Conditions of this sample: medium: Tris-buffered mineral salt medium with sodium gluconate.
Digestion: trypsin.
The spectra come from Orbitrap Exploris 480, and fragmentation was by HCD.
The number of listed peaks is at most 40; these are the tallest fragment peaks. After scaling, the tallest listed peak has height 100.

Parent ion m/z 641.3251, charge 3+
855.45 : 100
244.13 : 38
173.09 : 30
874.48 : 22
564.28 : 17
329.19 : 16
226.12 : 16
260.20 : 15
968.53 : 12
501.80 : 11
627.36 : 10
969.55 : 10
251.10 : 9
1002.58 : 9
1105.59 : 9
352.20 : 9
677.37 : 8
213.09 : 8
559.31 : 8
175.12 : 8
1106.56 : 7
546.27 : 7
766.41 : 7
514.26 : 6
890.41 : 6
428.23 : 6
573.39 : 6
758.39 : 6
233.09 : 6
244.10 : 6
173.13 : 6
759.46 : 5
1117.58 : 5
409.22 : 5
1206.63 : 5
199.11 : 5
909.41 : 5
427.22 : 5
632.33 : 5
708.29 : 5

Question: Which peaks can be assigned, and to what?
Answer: 175.12 y(1); 329.19 y(3); 627.36 y(6); 758.39 y(7); 855.45 y(8); 428.23 y(8)^2+; 968.53 y(9); 1105.59 y(10); 1206.63 y(11); 766.41 y(14)^2+; 173.09 b(2); 244.13 b(3); 226.12 b(3)-H2O; 213.09 int PD; 352.20 int ITH; 427.22 int PDIT; 564.28 int PDITH

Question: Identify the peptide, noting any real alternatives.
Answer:
- TAAM(ox)PDITHIPMGQIPGR (0.99)

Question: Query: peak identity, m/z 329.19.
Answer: m/z 329.19 is assigned as y(3), that is, the last 3 residues (PGR), charge 1+.

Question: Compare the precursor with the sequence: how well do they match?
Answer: By calculation the m/z is 641.3256, which means an error of -0.8 ppm.

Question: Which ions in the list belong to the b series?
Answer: b2 and b3.